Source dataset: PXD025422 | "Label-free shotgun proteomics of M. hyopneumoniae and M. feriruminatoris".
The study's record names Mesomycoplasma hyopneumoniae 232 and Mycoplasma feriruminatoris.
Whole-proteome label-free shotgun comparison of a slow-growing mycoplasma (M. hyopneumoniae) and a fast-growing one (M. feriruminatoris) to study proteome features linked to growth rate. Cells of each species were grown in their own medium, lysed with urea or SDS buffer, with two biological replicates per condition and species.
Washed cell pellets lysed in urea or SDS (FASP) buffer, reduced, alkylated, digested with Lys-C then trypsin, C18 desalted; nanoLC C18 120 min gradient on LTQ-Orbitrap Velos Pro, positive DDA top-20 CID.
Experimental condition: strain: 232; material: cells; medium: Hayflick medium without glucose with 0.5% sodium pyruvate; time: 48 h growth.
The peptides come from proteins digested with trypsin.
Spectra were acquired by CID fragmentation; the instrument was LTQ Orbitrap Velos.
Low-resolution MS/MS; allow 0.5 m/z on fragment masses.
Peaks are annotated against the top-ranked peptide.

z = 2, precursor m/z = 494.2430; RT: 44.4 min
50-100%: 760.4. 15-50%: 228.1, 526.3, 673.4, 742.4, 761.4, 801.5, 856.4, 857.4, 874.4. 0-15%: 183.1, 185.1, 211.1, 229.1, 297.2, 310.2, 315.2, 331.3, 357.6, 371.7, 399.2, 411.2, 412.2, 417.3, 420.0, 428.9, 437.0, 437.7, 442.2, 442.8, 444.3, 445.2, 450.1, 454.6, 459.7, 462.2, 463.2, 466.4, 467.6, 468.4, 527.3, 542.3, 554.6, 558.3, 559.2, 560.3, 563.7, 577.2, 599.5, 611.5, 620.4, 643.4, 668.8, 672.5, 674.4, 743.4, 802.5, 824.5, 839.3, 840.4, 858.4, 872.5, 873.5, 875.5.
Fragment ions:
* 310.2 = y2+ +YK
* 411.2 = y3+ +T
* 526.3 = y4+ +D
* 673.4 = y5+ +F
* 760.4 = y6+ +S
* 874.4 = y7+ +N
* 228.1 = b2+ +IN
* 315.2 = b3+ +S
* 577.2 = b5+ +FD
* 742.4 = y6-H2O+
* 856.4 = y7-H2O+
* 857.4 = y7-NH3+
* 428.9 = y7-H2O++
* 211.1 = b2-NH3+
* 297.2 = b3-H2O+
* 444.3 = b4-H2O+
* 560.3 = b5-NH3+
* 824.5 = b7-NH3+
* 412.2 = y3+ isotope
* 527.3 = y4+ isotope
* 674.4 = y5+ isotope
* 761.4 = y6+ isotope
* 858.4 = y7-NH3+ isotope
* 875.5 = y7+ isotope
Candidates:
1) INSFDTYK	99%
Modified residues: none | Molecular formula: C45H66N10O15 | Monoisotopic mass: 986.4709 Da | Mass error: +0.5 ppm | Intensity explained: 69% | Cleavages seen: 6 of 7 | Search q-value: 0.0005 | From protein: Small ribosomal subunit protein uS15 (rpsO, P0C0K0) | Location: 71-78